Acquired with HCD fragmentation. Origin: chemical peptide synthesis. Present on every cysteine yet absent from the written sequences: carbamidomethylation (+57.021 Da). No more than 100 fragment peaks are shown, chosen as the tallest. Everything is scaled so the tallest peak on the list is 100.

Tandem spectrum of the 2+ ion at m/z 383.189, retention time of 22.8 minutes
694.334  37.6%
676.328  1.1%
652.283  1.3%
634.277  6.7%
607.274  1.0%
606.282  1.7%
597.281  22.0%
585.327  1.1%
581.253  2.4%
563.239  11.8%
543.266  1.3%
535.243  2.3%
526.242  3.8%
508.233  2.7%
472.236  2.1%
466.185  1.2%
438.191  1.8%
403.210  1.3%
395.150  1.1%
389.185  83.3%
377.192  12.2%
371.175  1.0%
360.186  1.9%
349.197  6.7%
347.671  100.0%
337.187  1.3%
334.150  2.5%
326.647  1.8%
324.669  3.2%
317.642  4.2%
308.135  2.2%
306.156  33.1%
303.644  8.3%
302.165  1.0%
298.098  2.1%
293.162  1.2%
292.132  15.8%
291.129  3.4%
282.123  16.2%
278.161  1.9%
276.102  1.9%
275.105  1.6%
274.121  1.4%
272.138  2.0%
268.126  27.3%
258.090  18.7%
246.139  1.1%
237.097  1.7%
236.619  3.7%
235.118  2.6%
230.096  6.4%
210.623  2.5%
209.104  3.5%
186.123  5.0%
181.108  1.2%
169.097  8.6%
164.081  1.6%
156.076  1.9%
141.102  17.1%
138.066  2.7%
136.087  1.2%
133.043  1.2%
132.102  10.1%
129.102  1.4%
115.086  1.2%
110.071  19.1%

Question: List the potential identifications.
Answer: APAHPCL (confidence 0.99)

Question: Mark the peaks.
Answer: 110.071 (immonium H); 132.102 (y1+); 133.043 (immonium C(cam)); 141.102 (a2+); 169.097 (b2+); 181.108 (AH-CO internal); 209.104 (AH internal); 230.096 (PC-CO internal); 235.118 (HP internal); 258.090 (PC internal); 274.121 (y2-H2O+); 292.132 (y2+); 306.156 (PAH internal); 317.642 (b6++); 347.671 (y6++); 349.197 (a4+); 371.175 (y3-H2O+); 377.192 (b4+); 389.185 (y3+); 395.150 (HPC internal); 403.210 (PAHP internal); 466.185 (AHPC internal); 508.233 (y4-H2O+); 526.242 (y4+); 563.239 (PAHPC internal); 597.281 (y5+); 606.282 (a6+); 634.277 (b6+); 694.334 (y6+)

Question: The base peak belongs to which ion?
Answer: For m/z 347.671, the assignment is y6++: the last 6 residues (PAHPCL), charge 2+.

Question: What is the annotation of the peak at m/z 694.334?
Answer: The ion at m/z 694.334 is y6+, corresponding to the last 6 residues (PAHPCL), charge 1+.

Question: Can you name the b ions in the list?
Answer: b2, b4 and b6.

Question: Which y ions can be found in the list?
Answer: y1, y2, y3, y4, y5 and y6.